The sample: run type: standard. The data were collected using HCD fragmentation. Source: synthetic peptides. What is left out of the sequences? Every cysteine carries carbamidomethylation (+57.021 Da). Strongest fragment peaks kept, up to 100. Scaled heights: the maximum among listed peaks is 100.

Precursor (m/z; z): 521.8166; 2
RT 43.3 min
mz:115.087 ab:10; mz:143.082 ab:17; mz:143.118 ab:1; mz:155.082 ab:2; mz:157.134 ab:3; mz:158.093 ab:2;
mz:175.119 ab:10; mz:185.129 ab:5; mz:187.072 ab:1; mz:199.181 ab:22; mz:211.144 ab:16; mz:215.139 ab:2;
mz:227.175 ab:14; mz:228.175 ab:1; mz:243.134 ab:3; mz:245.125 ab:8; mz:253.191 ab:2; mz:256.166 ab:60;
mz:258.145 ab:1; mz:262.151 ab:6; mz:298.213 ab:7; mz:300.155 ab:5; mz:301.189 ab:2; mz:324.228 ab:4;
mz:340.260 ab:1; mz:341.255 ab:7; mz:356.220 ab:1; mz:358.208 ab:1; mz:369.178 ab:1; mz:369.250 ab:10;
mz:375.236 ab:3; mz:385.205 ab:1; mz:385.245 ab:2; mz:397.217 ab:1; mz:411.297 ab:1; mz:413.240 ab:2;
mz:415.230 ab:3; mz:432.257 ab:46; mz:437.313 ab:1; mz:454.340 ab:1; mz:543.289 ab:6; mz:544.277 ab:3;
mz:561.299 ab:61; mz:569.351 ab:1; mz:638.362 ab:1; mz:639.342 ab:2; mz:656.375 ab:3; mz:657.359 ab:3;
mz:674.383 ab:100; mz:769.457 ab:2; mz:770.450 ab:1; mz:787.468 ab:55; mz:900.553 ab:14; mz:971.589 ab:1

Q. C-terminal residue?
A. Arginine, R.

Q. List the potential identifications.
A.
- AALLLEGLSR (99%)

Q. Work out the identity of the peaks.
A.
  115.09 a2
  143.08 b2
  157.13 internal AL-CO
  158.09 y1-NH3
  175.12 y1
  185.13 internal AL
  187.07 internal EG
  199.18 internal LL-CO
  215.14 internal LE-CO
  227.18 internal LL
  243.13 internal LE
  245.13 y2-NH3
  256.17 b3
  258.15 internal GLS
  262.15 y2
  298.21 internal ALL
  300.16 internal LEG
  340.26 internal LLL
  341.26 a4
  356.22 internal LLE
  358.21 y3-NH3
  369.25 b4
  375.24 y3
  411.30 internal ALLL
  413.24 internal LLEG
  415.23 y4-NH3
  432.26 y4
  543.29 y5-H2O
  544.28 y5-NH3
  561.30 y5
  656.38 y6-H2O
  657.36 y6-NH3
  674.38 y6
  769.46 y7-H2O
  787.47 y7
  900.55 y8
  971.59 y9